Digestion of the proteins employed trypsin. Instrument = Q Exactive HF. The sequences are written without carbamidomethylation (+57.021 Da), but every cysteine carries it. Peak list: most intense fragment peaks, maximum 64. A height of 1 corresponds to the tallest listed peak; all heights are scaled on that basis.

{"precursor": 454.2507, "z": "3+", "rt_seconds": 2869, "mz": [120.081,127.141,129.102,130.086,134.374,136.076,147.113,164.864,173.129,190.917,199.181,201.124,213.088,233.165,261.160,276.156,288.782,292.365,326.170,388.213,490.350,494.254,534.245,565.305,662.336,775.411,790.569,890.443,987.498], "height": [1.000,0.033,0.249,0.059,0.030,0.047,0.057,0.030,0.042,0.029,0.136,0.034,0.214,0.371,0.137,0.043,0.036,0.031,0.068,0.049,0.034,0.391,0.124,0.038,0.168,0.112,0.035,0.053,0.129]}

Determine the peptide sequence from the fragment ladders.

Given a precursor m/z of 454.2507 and a charge of 3+, the neutral mass equals 1359.730 Da.

Series: y; read from: C-terminus; start: water plus a proton (19.018):
y1 147.113: +128.095 = K
y2 276.156: +129.043 = E
y4 534.245: +258.089 = perhaps E + E
y5 662.336: +128.091 = K
y6 775.411: +113.075 = L/I
y7 890.443: +115.032 = D
y8 987.498: +97.055 = P
Spacing between the final y ion and MH+: 373.24 = an unassigned stretch

Combined: {373.24}PDLK{258.089}EK. These steps give only the mass of each gap. Leu and Ile weigh the same, so both are written L.

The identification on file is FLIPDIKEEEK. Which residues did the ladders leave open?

Gap 373.24 -> FLI (373.237)
Gap 258.089 -> EE (258.085)
Total: 1359.729 Da calculated, 1359.730 Da from the precursor.

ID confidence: 0.99
Matched peaks:
- imm. F, 120.081
- y1-18, 129.102
- y1-17, 130.086
- y1, 147.113
- internal PD, 213.088
- a2, 233.165
- b2, 261.160
- y2, 276.156
- internal IPD, 326.170
- y6^2, 388.213
- y8^2, 494.254
- y4, 534.245
- y5, 662.336
- y6, 775.411
- y7, 890.443
- y8, 987.498